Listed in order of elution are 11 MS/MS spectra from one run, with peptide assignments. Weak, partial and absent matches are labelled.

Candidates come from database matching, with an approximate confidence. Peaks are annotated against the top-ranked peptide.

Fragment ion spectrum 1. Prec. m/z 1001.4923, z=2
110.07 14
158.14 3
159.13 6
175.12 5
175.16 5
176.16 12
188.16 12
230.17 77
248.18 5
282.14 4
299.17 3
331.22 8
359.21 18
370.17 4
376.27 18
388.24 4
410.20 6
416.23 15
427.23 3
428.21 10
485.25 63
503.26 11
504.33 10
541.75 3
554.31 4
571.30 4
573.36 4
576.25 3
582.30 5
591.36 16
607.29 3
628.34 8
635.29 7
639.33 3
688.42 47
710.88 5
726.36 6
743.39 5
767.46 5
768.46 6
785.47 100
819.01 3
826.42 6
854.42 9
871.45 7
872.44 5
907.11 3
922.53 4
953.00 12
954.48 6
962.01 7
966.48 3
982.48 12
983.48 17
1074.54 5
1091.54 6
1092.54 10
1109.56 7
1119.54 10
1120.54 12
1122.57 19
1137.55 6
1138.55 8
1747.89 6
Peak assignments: 376.27 is y1 +K(tmt), 504.33 is y2 +Q, 591.36 is y3 +S, 688.42 is y4 +P, 785.47 is y5 +P, 922.53 is y6 +H, 359.21 is b1 +(tmt)-E, 416.23 is b2 +G, 503.26 is b3 +S, 573.36 is y3-H2O, 767.46 is y5-H2O, 485.25 is b3-H2O, 582.30 is b4-H2O, 639.33 is b5-H2O, 726.36 is b6-H3PO4, 854.42 is b7-H3PO4, 982.48 is b8-H3PO4, 1119.54 is b9-H3PO4, 331.22 is a1, 388.24 is a2, 282.14 is internal-PPS, 410.20 is internal-PPSQ, 110.07 is imm(H), 230.17 is intact tag, 1120.54 is b9-H3PO4+i
Peptide: (tmt)-EGSPGS(ph)QQHPPSQK(tmt)
Probability correct: 0.75
Competing matches: (tmt)-EGS(ph)PGSQQHPPSQK(tmt) (0.25)
Localization is not certain.

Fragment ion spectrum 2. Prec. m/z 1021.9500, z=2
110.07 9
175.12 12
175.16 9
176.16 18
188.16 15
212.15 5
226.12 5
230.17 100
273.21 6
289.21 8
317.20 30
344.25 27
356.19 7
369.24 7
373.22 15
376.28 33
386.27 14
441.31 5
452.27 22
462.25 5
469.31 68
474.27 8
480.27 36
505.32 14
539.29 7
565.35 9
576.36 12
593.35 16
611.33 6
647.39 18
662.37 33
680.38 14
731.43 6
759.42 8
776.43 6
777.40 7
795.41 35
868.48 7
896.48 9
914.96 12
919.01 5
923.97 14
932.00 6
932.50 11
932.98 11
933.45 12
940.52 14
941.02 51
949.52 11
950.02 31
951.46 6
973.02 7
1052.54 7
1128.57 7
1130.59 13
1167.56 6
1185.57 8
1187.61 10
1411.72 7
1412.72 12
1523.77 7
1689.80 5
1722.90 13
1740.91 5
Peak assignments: 175.12 is y1 +R, 373.22 is y3 +PT, 474.27 is y4 +T, 611.33 is y5 +H, 795.41 is y7 +PS, 317.20 is b1 +(tmt)-S, 480.27 is b2 +Y, 593.35 is b3 +I, 356.19 is y3-NH3, 777.40 is y7-H2O, 951.46 is y9-H3PO4, 1185.57 is y11-H3PO4, 462.25 is b2-H2O, 662.37 is b4-H3PO4, 759.42 is b5-H3PO4, 896.48 is b6-H3PO4, 289.21 is a1, 452.27 is a2, 565.35 is a3, 110.07 is imm(H), 230.17 is intact tag
Peptide: (tmt)-SYIS(ph)PHSS(ph)PSHTPTR
Probability correct: 0.90

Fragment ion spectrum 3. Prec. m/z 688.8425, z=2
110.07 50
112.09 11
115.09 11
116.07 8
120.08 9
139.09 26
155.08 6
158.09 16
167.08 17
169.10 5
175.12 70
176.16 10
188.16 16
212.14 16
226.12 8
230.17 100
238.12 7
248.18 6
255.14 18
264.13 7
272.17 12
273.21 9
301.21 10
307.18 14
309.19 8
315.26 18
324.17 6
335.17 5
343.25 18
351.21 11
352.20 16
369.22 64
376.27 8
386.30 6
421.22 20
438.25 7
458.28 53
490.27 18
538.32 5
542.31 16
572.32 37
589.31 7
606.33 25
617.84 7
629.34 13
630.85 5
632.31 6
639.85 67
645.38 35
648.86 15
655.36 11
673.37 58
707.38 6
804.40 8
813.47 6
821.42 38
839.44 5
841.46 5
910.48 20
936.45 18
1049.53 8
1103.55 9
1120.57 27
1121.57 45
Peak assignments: 175.12 is y1 +R, 272.17 is y2 +P, 369.22 is y3 +P, 343.25 is b1 +(tmt)-L, 458.28 is b2 +D, 572.32 is b3 +N, 673.37 is b4 +T, 841.46 is b6 +PA, 158.09 is y1-NH3, 255.14 is y2-NH3, 351.21 is y3-H2O, 352.20 is y3-NH3, 438.25 is y4-H3PO4, 606.33 is y6-H3PO4, 707.38 is y7-H3PO4, 821.42 is y8-H3PO4, 936.45 is y9-H3PO4, 655.36 is b4-H2O, 910.48 is b7-H3PO4, 315.26 is a1, 645.38 is a4, 813.47 is a6, 639.85 is p-H3PO4²⁺, 169.10 is internal-PA, 112.09 is imm(R-NH3), 230.17 is intact tag
Peptide: (tmt)-LDNTPAS(ph)PPR
Probability correct: 0.99

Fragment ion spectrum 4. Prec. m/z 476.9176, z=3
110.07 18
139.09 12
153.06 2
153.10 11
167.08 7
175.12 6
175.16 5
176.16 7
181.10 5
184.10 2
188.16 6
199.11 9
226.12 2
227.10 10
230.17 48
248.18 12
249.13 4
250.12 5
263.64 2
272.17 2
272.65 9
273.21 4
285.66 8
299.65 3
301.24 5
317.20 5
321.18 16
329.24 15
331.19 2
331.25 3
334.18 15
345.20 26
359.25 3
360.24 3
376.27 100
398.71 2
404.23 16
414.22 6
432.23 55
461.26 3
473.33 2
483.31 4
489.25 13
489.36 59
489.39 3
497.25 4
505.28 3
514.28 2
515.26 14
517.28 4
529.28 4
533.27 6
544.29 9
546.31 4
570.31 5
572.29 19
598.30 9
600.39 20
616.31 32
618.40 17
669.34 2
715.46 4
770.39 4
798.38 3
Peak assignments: 376.27 is y1 +K(tmt), 489.36 is y2 +I, 618.40 is y3 +E, 715.46 is y4 +P, 345.20 is b1 +(tmt)-D, 432.23 is b2 +S, 533.27 is b3 +T, 359.25 is y1-NH3, 600.39 is y3-H2O, 414.22 is b2-H2O, 515.26 is b3-H2O, 616.31 is b4-H3PO4, 317.20 is a1, 404.23 is a2, 505.28 is a3, 199.11 is internal-PE-CO, 227.10 is internal-PE, 230.17 is intact tag
Peptide: (tmt)-DSTT(ph)PEIK(tmt)
Probability correct: 0.98

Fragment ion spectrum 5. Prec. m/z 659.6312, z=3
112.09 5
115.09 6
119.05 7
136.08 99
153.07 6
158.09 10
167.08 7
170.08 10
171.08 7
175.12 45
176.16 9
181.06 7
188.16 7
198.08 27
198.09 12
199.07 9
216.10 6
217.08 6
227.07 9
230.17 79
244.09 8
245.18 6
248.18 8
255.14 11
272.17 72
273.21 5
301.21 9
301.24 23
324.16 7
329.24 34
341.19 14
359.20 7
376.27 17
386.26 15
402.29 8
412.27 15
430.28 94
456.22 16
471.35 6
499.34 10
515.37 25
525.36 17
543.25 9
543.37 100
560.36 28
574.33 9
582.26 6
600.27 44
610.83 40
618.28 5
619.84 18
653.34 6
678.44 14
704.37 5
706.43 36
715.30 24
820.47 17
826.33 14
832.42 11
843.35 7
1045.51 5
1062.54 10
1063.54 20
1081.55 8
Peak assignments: 175.12 is y1 +R, 272.17 is y2 +P, 329.24 is b1 +(tmt)-V, 430.28 is b2 +T, 543.37 is b3 +L, 706.43 is b4 +Y, 820.47 is b5 +N, 158.09 is y1-NH3, 255.14 is y2-NH3, 341.19 is y3-H3PO4, 456.22 is y4-H3PO4, 543.25 is y5-H3PO4, 600.27 is y6-H3PO4, 715.30 is y7-H3PO4, 843.35 is y8-H3PO4, 412.27 is b2-H2O, 525.36 is b3-H2O, 301.24 is a1, 402.29 is a2, 515.37 is a3, 678.44 is a4, 198.09 is internal-NT-H2O, 199.07 is internal-TD-H2O, 216.10 is internal-NT, 217.08 is internal-TD, 244.09 is internal-DQ, 112.09 is imm(R-NH3), 136.08 is imm(Y), 230.17 is intact tag
Peptide: (tmt)-VTLYNTDQDGSDS(ph)PR
Probability correct: 0.95

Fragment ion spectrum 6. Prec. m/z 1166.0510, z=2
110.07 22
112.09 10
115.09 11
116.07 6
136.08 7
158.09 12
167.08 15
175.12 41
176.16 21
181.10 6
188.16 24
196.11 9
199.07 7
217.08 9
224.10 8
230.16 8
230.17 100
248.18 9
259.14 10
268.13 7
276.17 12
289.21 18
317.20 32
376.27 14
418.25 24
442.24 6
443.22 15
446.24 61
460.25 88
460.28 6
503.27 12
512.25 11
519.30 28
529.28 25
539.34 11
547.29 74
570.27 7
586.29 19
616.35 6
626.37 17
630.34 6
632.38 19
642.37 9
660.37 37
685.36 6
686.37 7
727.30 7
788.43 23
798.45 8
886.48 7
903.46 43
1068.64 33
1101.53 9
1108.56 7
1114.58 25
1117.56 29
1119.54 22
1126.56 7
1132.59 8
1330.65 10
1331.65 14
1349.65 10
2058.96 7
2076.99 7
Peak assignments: 175.12 is y1 +R, 276.17 is y2 +T, 460.25 is y4 +PS, 317.20 is b1 +(tmt)-S, 446.24 is b2 +E, 547.29 is b3 +T, 660.37 is b4 +I, 788.43 is b5 +Q, 903.46 is b6 +D, 1119.54 is b8 +TD, 158.09 is y1-NH3, 259.14 is y2-NH3, 442.24 is y4-H2O, 443.22 is y4-NH3, 586.29 is y6-H3PO4, 685.36 is y7-H3PO4, 798.45 is y8-H3PO4, 1114.58 is y11-H3PO4, 529.28 is b3-H2O, 642.37 is b4-H2O, 1101.53 is b8-H2O, 289.21 is a1, 418.25 is a2, 519.30 is a3, 632.38 is a4, 199.07 is internal-DT-H2O, 217.08 is internal-DT, 112.09 is imm(R-NH3), 230.17 is intact tag
Peptide: (tmt)-SETIQDTDTQSLVGS(ph)PSTR
Probability correct: 0.99

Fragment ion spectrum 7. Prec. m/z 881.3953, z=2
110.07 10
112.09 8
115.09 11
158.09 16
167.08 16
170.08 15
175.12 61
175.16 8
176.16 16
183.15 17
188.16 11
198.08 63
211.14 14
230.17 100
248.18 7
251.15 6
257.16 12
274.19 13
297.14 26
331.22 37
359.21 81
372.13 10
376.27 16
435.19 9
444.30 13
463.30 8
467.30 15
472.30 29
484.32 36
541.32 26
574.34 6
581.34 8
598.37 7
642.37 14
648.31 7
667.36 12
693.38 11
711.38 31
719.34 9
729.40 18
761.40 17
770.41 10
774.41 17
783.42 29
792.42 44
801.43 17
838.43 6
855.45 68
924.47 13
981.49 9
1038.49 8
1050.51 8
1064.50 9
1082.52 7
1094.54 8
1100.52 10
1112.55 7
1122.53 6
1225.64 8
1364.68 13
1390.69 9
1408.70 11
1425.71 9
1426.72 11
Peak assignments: 175.12 is y1 +R, 274.19 is y2 +V, 484.32 is y4 +PI, 598.37 is y5 +N, 855.45 is y7 +PC(cam), 359.21 is b1 +(tmt)-E, 472.30 is b2 +L, 158.09 is y1-NH3, 257.16 is y2-NH3, 467.30 is y4-NH3, 581.34 is y5-NH3, 838.43 is y7-NH3, 924.47 is y8-H3PO4, 541.32 is b3-H3PO4, 642.37 is b4-H3PO4, 331.22 is a1, 444.30 is a2, 372.13 is internal-PC(cam)N, 112.09 is imm(R-NH3), 230.17 is intact tag
Peptide: (tmt)-ELS(ph)TS(ph)PC(cam)NPIVR
Probability correct: 0.75
Competing matches: (tmt)-ELST(ph)S(ph)PC(cam)NPIVR (0.20)
Localization is not certain.

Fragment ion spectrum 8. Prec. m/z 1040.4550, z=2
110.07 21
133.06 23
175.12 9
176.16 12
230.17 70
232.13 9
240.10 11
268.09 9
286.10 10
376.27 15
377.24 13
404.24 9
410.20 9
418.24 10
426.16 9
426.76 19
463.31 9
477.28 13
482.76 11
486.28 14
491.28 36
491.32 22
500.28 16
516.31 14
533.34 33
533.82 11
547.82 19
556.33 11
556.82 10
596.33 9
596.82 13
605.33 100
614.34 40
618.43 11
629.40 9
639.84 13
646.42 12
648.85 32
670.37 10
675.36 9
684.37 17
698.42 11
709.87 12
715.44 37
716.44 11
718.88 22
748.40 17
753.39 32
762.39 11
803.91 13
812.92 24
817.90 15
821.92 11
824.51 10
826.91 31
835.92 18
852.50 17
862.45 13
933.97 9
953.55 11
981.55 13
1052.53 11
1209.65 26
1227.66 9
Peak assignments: 133.06 is y1 +N, 232.13 is y2 +V, 377.24 is b1 +(tmt)-F, 533.34 is b2 +R, 646.42 is b3 +I, 516.31 is b2-NH3, 629.40 is b3-NH3, 715.44 is b4-H3PO4, 852.50 is b5-H3PO4, 981.55 is b6-H3PO4, 547.82 is b7-H3PO4²⁺, 1209.65 is b8-H3PO4, 605.33 is b8-H3PO4²⁺, 648.85 is b9-H3PO4²⁺, 684.37 is b10-H3PO4²⁺, 618.43 is a3, 110.07 is imm(H), 230.17 is intact tag
Peptide: (tmt)-FRIS(ph)HELDSASS(ph)EVN
Probability correct: 0.65
Competing matches: (tmt)-FRIS(ph)HELDSAS(ph)SEVN (0.30)
Localization is not certain.

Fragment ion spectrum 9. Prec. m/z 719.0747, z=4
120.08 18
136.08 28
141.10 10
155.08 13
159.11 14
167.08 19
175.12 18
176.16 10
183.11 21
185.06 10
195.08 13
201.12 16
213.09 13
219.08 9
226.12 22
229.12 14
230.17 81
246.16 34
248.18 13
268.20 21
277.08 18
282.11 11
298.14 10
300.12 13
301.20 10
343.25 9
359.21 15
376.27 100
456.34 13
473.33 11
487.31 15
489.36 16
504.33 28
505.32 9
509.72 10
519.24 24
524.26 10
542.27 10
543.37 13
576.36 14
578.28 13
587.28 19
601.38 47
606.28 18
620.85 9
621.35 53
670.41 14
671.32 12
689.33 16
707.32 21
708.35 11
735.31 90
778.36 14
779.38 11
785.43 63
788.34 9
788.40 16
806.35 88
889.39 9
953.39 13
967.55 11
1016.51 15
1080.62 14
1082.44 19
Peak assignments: 376.27 is y1 +K(tmt), 504.33 is y2 +Q, 601.38 is y3 +P, 301.20 is y3²⁺, 542.27 is y7²⁺, 359.21 is b1 +(tmt)-E, 519.24 is b2 +C(cam), 606.28 is b3 +S, 735.31 is b4 +E, 806.35 is b5 +A, 953.39 is b6 +M(ox), 1082.44 is b7 +E, 487.31 is y2-NH3, 670.41 is y4-H3PO4, 785.43 is y5-H3PO4, 788.34 is b5-H2O, 889.39 is b6-CH4SO, 578.28 is a3, 707.32 is a4, 778.36 is a5, 183.11 is internal-IS-H2O, 201.12 is internal-IS, 219.08 is internal-AM(ox), 226.12 is internal-PQ, 229.12 is internal-EV, 277.08 is internal-M(ox)E, 230.17 is intact tag
Peptide: (tmt)-EC(cam)SEAM(ox)EVETS(ph)VISIDS(ph)PQK(tmt)
Probability correct: 0.45
Competing matches: (tmt)-EC(cam)SEAM(ox)EVET(ph)SVISIDS(ph)PQK(tmt) (0.30); (tmt)-EC(cam)SEAM(ox)EVETSVIS(ph)IDS(ph)PQK(tmt) (0.20)
Localization is not certain.

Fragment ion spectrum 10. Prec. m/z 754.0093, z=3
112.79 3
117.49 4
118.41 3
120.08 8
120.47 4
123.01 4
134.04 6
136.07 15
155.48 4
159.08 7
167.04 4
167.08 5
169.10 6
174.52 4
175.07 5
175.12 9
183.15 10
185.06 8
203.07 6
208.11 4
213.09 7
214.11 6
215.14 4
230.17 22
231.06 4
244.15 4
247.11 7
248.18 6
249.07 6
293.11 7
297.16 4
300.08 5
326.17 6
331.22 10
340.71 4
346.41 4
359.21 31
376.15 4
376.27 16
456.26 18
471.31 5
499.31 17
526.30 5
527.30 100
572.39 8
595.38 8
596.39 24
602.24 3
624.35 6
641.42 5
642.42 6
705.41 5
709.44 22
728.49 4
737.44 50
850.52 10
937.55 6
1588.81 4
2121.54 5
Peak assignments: 134.04 is y1 +D, 249.07 is y2 +D, 359.21 is b1 +(tmt)-E, 456.26 is b2 +P, 527.30 is b3 +A, 624.35 is b4 +P, 737.44 is b5 +L, 850.52 is b6 +L, 937.55 is b7 +S, 231.06 is y2-H2O, 331.22 is a1, 499.31 is a3, 709.44 is a5, 159.08 is internal-SA, 169.10 is internal-PA, 175.07 is internal-DS-CO, 185.06 is internal-DS-H2O, 203.07 is internal-DS, 215.14 is internal-TL, 293.11 is internal-YE, 136.07 is imm(Y), 230.17 is intact tag
Peptide: (tmt)-EPAPLLSAQYETLS(ph)DSDD
Probability correct: 0.40
Competing matches: (tmt)-EPAPLLSAQYET(ph)LSDSDD (0.25); (tmt)-EPAPLLSAQYETLSDS(ph)DD (0.20); (tmt)-EPAPLLSAQY(ph)ETLSDSDD (0.10)
Localization is not certain.

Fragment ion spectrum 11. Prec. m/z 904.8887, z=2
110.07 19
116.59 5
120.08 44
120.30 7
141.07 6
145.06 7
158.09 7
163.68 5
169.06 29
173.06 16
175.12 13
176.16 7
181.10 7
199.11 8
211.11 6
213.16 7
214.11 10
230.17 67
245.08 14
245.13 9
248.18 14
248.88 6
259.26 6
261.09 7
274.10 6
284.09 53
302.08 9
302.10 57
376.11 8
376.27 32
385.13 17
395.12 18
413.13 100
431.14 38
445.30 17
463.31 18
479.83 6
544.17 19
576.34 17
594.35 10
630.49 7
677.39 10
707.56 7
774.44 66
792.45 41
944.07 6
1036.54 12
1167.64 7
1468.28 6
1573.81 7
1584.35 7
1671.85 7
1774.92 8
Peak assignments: 376.27 is y1 +K(tmt), 463.31 is y2 +S, 594.35 is y3 +M, 302.10 is b3 +(ac)-SGD, 431.14 is b4 +E, 445.30 is y2-H2O, 576.34 is y3-H2O, 677.39 is y4-H3PO4, 774.44 is y5-H3PO4, 1036.54 is y7-H3PO4, 169.06 is b2-H2O, 284.09 is b3-H2O, 413.13 is b4-H2O, 544.17 is b5-H2O, 274.10 is a3, 145.06 is internal-GD-CO, 173.06 is internal-GD, 245.08 is internal-DE, 245.13 is internal-MI, 261.09 is internal-EM, 376.11 is internal-DEM, 120.08 is imm(F), 230.17 is intact tag
Peptide: (ac)-SGDEMIFDPT(ph)MSK(tmt)
Probability correct: 0.70
Competing matches: (ac)-S(ph)GDEMIFDPTMSK(tmt) (0.25)
Localization is not certain.

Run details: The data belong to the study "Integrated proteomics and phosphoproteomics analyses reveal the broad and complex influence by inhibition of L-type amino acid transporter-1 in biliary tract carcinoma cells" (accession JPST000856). The sample material stems from Homo sapiens. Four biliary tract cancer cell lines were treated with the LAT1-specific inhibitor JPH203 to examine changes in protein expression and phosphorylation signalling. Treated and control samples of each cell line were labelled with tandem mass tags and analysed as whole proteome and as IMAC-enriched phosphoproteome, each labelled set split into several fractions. Sample details: strain: KKU-100; material: biliary tract cancer cells; extract: IMAC phosphopeptide enrichment. Proteolysis: trypsin. Recorded on Q Exactive.